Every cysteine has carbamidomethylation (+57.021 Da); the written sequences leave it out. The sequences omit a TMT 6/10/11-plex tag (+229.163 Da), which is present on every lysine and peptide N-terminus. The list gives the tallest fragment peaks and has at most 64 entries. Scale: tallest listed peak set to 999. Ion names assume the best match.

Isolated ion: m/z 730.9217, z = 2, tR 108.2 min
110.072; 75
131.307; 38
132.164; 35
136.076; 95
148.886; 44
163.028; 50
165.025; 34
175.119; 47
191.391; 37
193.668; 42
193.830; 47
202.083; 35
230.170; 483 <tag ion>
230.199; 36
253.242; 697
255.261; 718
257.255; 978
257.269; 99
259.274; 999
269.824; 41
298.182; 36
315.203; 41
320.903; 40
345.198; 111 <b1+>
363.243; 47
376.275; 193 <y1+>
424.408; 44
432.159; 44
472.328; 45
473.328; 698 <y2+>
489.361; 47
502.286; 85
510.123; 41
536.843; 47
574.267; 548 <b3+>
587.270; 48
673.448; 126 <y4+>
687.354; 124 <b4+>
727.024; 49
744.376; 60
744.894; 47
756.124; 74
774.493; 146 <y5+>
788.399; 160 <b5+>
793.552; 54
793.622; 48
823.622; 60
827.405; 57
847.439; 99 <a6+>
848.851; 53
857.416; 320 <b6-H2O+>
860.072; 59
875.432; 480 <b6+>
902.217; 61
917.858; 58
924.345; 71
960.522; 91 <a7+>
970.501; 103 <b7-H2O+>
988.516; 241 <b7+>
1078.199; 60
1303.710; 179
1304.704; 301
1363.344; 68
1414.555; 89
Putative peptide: DNDLTSLPK (very strong, 99%)
Modified residues: only the fixed ones
Chemical formula: C58[13C]8H111N13[15N]2O21
Monoisotopic mass: 1459.8288 Da
Error: +0.0 ppm
Share of listed intensity explained: 39%
Species: Mytilus galloprovincialis
Observed mass: 1459.829 Da

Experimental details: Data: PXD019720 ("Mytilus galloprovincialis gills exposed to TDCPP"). Origin (species): Mytilus galloprovincialis. Sample conditions: run type: fraction series; material: gills; mixed conditions: control, solvent control (acetone) and TDCPP 10 µg/L at 7 and 28 days; extract: high pH reversed-phase peptide fraction; fraction: fraction 3. The protease used was trypsin. The measurements were made on LTQ Orbitrap Elite.